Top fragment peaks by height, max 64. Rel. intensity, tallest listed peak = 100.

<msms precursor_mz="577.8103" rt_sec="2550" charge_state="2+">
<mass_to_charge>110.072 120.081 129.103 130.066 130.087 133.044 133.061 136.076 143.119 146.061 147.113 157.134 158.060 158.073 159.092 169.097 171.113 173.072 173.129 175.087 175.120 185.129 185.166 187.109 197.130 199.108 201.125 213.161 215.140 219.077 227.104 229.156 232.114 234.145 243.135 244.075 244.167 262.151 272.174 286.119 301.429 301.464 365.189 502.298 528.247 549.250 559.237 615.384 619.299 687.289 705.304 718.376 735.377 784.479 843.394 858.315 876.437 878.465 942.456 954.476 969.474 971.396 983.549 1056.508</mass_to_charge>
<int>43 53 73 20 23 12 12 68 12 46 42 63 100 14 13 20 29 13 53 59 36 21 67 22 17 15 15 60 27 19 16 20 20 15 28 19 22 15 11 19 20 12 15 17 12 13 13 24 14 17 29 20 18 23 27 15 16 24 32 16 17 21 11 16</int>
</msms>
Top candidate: VLVSDLYAM(ox)K
Confidence: 99%
PTMs: oxidation on M9 | Matched intensity: 26% | Bonds covered: 5 of 9 | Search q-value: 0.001 | Protein match: NAD(P)H dehydrogenase [quinone] 1 (nqo1, A0A2R8PW65) | Position in protein: 37-46 | Residues the ladder does not order: V1-L2, S4-L6, A8-M9
Annotation:
mz,ion
129.103,y1-H2O
136.076,imm Y
185.166,a2
213.161,b2
147.113,y1
942.456,y8
843.394,y7
878.465,y8-CH4SO
130.087,y1-NH3
365.189,y3
528.247,y4

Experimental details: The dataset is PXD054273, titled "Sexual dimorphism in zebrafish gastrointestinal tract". Organism: Danio rerio. The sample: material: gastrointestinal tract. The digesting enzyme was trypsin. Acquisition details: instrument Q Exactive HF, fragmentation HCD.